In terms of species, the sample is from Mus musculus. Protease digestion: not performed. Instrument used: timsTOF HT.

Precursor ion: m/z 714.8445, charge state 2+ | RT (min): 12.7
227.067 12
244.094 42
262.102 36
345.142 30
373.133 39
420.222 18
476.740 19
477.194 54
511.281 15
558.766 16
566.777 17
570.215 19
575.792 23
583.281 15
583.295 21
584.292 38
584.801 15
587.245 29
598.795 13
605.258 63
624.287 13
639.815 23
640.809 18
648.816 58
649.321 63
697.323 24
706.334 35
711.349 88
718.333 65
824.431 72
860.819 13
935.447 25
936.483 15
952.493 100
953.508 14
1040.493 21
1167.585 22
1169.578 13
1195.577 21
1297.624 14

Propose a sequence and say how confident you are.
FSGKYQLQSQEN (confidence 0.99)

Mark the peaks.
952.493 (b8); 711.349 (b6); 824.431 (b7); 718.333 (y6); 605.258 (y5); 649.321 (b11++ iso1); 648.816 (b11++); 477.194 (y4); 244.094 (y2-H2O); 373.133 (y3-NH3); 584.292 (b10++); 262.102 (y2); 706.334 (precursor-NH3++); 345.142 (int. SQE); 587.245 (y5-H2O); 935.447 (b8-NH3); 639.815 (b11-H2O++); 1167.585 (b10); 476.740 (b8++); 420.222 (b4); 583.281 (b5)